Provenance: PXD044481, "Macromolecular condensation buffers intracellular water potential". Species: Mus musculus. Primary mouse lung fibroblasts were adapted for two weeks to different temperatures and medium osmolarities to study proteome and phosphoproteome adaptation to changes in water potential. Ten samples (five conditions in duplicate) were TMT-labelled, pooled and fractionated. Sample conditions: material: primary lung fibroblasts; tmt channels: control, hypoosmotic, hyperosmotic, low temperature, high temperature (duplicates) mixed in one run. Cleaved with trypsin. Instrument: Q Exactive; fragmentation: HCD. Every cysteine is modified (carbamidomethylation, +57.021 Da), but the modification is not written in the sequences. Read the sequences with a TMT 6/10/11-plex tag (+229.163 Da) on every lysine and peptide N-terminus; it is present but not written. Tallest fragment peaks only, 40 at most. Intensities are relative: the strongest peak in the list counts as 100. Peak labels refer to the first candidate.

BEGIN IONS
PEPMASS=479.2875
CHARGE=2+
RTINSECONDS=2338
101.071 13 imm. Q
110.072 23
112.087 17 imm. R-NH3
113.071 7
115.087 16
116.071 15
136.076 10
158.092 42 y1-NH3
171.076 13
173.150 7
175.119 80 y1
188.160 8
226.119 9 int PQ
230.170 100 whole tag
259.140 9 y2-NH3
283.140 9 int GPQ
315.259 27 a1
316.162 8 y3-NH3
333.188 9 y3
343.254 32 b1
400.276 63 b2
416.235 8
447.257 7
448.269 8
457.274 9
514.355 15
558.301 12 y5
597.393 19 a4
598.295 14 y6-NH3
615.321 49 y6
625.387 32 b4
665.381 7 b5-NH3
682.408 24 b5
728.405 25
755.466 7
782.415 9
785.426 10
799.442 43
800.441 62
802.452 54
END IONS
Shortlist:
  LGPQGTR - 0.99
Mods: only the fixed ones
Intensity explained: 62%
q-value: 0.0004